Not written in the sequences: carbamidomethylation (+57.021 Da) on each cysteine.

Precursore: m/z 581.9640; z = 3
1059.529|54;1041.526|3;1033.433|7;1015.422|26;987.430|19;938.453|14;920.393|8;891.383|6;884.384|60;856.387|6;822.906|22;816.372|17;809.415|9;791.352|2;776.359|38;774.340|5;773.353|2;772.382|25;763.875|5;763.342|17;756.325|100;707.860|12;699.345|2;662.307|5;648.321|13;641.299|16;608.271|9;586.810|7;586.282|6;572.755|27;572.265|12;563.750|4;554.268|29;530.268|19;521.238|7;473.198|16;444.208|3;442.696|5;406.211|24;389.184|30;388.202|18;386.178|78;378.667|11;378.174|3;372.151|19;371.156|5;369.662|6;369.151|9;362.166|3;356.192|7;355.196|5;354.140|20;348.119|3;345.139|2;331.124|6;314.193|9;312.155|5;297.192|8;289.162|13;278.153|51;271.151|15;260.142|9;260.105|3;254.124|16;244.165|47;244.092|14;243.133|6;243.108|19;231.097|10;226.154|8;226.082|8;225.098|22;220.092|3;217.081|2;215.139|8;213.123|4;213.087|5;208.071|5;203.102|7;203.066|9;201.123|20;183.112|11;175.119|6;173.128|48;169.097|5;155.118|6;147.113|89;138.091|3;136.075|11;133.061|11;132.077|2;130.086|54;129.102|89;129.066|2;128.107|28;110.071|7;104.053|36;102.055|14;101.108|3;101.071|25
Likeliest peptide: VTENQIPAKN[Deamidated]SSTEPK (confidence 0.99)
Calculated mass: 1742.8687 Da; Precursor mass error: +0.9 ppm; Intensity explained: 41%; Protein's organism: Homo sapiens; Residues whose order the peaks leave open: P7-K9, S11-E14
Peaks accounted for: y1 at 147.113; y2 at 244.165; y6 at 648.321; y7 at 763.342; y10 at 1059.529; y10^2 at 530.268; y11^2 at 586.810; y13^2 at 707.860; y14^2 at 772.382; y15^2 at 822.906; b2 at 201.123; b4 at 444.208; b5 at 572.265; y1-H2O at 129.102; y1-NH3 at 130.086; y2-H2O at 226.154; y3-H2O at 355.196; y10-H2O at 1041.526; y13-NH3^2 at 699.345; y14-NH3^2 at 763.875; b2-H2O at 183.112; b3-H2O at 312.155; a2 at 173.128; int. PAK at 297.192; int. TEN at 345.139; int. ENQ-H2O at 354.140; int. NQI at 356.192; int. ENQ at 372.151; int. TENQ at 473.198; int. PAKN[Deamidated]SS at 586.282; immonium Q at 101.071; immonium K at 101.108; immonium E at 102.055

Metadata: The sample originates from Homo sapiens. Recorded for this sample: method: strong cation exchange fractionation; extract: strong cation exchange peptide fraction; fraction: SCX fraction 2. Digestion was done with trypsin. The fragmentation method was HCD.